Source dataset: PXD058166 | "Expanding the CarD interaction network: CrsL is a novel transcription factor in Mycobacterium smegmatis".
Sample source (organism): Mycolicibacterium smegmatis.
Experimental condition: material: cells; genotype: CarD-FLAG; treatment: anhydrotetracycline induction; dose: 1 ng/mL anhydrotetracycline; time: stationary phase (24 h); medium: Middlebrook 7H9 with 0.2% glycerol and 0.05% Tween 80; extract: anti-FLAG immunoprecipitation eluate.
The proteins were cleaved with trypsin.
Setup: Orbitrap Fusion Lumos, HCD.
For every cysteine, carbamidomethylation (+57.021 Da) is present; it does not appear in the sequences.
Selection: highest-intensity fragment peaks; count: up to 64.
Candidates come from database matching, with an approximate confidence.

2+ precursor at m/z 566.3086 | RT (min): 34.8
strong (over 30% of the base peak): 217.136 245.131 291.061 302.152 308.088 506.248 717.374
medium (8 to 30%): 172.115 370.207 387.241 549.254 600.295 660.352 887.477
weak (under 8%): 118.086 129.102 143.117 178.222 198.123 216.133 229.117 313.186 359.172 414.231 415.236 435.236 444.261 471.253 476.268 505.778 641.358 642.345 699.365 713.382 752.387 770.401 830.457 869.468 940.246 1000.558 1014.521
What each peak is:
- 118.086: y1
- 476.268: y4
- 660.352: y6
- 717.374: y7
- 830.457: y8
- 887.477: y9
- 1000.558: y10
- 245.131: b2
- 302.152: b3
- 415.236: b4
- 1014.521: b10
- 229.117: y2-H2O
- 642.345: y6-H2O
- 699.365: y7-H2O
- 869.468: y9-H2O
- 435.236: y9-H2O^2+
- 217.136: a2
- 387.241: a4
- 198.123: int. SK-H2O
- 216.133: int. SK
- 313.186: int. PSK
- 370.207: int. GPSK
- 414.231: int. PSKT
Candidate: MLGIGPSKTEV (prob. 0.99)
Modified residues: none; Elemental formula: C49H86N12O16S; Calculated monoisotopic mass: 1130.6005 Da; Explained intensity: 50%; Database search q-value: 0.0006; Protein: Uncharacterized protein (MSMEI_5730, I7GFU6)